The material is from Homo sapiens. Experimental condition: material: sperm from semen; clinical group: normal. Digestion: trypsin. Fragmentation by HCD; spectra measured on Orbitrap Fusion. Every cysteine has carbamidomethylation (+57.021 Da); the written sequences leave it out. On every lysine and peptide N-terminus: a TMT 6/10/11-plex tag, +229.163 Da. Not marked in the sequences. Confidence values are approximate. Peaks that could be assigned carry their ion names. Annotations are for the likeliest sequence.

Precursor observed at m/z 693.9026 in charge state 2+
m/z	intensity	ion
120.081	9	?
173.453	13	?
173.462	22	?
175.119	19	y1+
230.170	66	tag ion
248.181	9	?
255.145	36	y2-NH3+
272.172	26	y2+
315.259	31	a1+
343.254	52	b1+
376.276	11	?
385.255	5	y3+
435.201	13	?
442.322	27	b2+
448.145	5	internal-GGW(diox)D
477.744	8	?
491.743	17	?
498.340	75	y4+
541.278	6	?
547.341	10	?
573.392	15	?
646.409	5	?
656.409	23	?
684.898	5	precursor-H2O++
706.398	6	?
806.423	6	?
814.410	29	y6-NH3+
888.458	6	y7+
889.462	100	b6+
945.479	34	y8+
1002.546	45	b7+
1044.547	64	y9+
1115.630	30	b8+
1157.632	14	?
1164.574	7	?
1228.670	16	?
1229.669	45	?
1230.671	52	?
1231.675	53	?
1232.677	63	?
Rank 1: IVGGW(diox)DLLPR
P(correct): 0.85
Chemical formula: C61[13C]4H104N15[15N]O17
Mass error: +2.6 ppm
Explained intensity: 61%
Bond coverage: 7 of 9
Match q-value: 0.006
From protein: L-amino-acid oxidase (IL4I1, Q96RQ9)
Location: 262-271
Observed mass: 1385.791 Da
Residues the ladder does not order: G4-D6